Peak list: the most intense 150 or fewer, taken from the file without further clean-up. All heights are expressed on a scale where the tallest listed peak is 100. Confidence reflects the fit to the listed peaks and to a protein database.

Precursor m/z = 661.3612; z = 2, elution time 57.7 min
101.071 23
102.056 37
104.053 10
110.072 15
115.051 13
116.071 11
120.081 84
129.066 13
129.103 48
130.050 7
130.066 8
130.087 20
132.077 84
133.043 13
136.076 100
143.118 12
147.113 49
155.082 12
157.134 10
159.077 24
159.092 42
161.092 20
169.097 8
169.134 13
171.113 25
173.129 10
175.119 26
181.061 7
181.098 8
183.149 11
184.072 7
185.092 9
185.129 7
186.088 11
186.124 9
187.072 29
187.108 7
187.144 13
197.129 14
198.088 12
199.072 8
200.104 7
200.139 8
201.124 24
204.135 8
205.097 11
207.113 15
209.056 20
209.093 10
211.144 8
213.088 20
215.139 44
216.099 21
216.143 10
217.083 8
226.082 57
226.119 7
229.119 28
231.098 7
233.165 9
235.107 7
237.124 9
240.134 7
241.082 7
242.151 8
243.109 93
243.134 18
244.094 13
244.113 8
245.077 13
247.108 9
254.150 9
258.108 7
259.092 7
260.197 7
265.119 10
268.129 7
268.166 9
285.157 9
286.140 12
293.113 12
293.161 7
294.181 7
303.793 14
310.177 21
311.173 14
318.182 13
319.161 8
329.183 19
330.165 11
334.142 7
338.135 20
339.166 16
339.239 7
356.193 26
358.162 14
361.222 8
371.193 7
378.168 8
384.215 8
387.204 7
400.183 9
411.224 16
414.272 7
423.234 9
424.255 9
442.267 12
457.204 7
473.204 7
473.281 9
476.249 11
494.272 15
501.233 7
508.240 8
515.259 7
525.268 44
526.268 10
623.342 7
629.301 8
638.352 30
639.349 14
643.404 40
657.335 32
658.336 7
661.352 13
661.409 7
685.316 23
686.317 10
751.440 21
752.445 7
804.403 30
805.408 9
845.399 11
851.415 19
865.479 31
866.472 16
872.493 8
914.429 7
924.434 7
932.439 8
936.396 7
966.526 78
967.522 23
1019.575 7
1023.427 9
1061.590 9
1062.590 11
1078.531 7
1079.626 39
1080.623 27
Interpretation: NQLTNLLNTYK (0.99)
Mods: none
Molecular formula: C58H96N16O19
Calculated monoisotopic mass: 1320.7038 Da
Mass error: +3.1 ppm
Bonds covered: 9 of 10
Neutral mass: 1320.708 Da
Order not shown by the fragments: N1-Q2
Marked peaks: 147.113 y1, 310.177 y2, 411.224 y3, 525.268 y4, 638.352 y5, 751.440 y6, 865.479 y7, 966.526 y8, 243.109 b2, 356.193 b3, 129.103 y1-H2O, 130.087 y1-NH3, 508.240 y4-NH3, 1062.590 y9-NH3, 226.082 b2-NH3, 339.166 b3-NH3, 311.173 int LTN-H2O, 329.183 int LTN, 442.267 int LTNL, 101.071 imm(Q), 136.076 imm(Y), 244.113 b2 iso1, 526.268 y4 iso1, 752.445 y6 iso1, 967.522 y8 iso1

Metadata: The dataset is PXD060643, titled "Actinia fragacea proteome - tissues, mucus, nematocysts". Sample species: Actinia fragacea. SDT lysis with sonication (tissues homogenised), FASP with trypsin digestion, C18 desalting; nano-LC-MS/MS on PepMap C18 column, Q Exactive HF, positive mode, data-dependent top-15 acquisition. Experimental condition: extract: SDT buffer protein extract, trypsin digest. Cleavage enzyme: trypsin. The mass spectrometer used was Q Exactive HF, with HCD as the fragmentation method.